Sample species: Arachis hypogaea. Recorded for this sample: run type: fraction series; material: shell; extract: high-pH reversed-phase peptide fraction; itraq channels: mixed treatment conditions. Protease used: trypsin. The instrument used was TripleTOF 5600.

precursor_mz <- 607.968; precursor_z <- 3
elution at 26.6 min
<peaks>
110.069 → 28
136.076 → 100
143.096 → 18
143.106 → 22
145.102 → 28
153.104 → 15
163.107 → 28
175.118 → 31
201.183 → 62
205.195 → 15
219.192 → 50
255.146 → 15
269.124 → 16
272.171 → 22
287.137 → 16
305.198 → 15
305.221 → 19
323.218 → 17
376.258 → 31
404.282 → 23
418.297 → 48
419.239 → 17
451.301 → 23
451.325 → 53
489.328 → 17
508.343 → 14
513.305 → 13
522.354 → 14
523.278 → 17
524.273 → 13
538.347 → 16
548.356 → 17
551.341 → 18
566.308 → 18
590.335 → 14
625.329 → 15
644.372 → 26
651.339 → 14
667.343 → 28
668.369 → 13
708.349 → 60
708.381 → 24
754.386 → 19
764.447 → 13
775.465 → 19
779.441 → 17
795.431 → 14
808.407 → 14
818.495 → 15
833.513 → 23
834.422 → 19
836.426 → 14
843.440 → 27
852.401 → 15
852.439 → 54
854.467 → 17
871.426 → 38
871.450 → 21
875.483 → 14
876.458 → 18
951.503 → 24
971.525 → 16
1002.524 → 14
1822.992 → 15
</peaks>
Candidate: (+304.21)-AM(+15.99)AGGYVGQTFFPR
Reliability: 0.99
Modifications: an iTRAQ 8-plex tag on the N-terminus and oxidation on M2; Calculated mass: 1820.9186 Da; Backbone bonds with an ion: 12 of 13
Fragment assignments: 175.118 is y1; 272.171 is y2; 419.239 is y3; 566.308 is y4; 667.343 is y5; 795.431 is y6; 852.439 is y7; 951.503 is y8; 376.258 is b1; 523.278 is b2; 651.339 is b4; 708.381 is b5; 871.426 is b6; 255.146 is y2-NH3; 834.422 is y7-H2O; 644.372 is b5-CH4SO; 843.440 is a6; 269.124 is internal-GQT-H2O; 287.137 is internal-GQT; 136.076 is immonium Y